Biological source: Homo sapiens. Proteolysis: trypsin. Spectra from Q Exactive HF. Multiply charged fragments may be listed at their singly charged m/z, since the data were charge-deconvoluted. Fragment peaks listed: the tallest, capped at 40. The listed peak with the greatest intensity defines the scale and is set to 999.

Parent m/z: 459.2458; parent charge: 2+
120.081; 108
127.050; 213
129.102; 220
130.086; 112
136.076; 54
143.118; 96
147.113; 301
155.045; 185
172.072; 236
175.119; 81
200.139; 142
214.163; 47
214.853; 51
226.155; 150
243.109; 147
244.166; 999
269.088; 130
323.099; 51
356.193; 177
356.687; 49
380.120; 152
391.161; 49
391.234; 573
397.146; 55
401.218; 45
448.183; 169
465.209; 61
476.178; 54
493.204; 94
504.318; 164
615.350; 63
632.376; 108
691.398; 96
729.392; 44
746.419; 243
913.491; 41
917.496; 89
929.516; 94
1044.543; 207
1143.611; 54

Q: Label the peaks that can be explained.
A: 147.113 = y1+; 244.166 = y2+; 391.234 = y3+; 504.318 = y4+; 632.376 = y5+; 746.419 = y6+; 172.072 = b2+; 129.102 = y1-H2O+; 130.086 = y1-NH3+; 226.155 = y2-H2O+; 615.350 = y5-NH3+; 729.392 = y6-NH3+; 155.045 = b2-NH3+; 269.088 = b3-NH3+; 397.146 = b4-NH3+; 243.109 = NQ internal; 356.193 = NQI internal; 120.081 = immonium F

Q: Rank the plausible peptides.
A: GNNQIFPK, secure, 99%

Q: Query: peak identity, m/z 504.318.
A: At m/z 504.318 the ion is y4+, which denotes the last 4 residues (IFPK), charge 1+.

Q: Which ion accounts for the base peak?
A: You are looking at y2+ at m/z 244.166, which corresponds to the last 2 residues (PK), charge 1+.

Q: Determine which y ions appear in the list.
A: y1, y2, y3, y4, y5 and y6.